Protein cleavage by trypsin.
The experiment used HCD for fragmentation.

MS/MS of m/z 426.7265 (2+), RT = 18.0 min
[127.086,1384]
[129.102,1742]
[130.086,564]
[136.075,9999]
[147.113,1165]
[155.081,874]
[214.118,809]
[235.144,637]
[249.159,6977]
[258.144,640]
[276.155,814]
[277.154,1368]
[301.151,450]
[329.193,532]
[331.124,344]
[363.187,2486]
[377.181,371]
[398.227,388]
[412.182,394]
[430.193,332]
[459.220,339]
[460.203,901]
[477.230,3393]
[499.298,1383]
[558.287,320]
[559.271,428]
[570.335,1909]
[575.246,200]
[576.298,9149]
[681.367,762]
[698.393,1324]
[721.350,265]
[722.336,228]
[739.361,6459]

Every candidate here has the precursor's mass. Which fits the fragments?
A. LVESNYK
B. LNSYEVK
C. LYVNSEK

Option: C; peptide: LYVNSEK.

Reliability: very strong, 99%
Fragment annotation: 129.102 = y1-18, 130.086 = y1-17, 136.075 = immonium Y, 147.113 = y1, 214.118 = int(VN), 249.159 = a2, 258.144 = y2-18, 276.155 = y2, 277.154 = b2, 301.151 = int(VNS), 331.124 = int(NSE), 363.187 = y3, 377.181 = int(YVN), 430.193 = int(VNSE), 459.220 = y4-18, 460.203 = y4-17, 477.230 = y4, 558.287 = y5-18, 559.271 = y5-17, 576.298 = y5, 721.350 = y6-18, 722.336 = y6-17, 739.361 = y6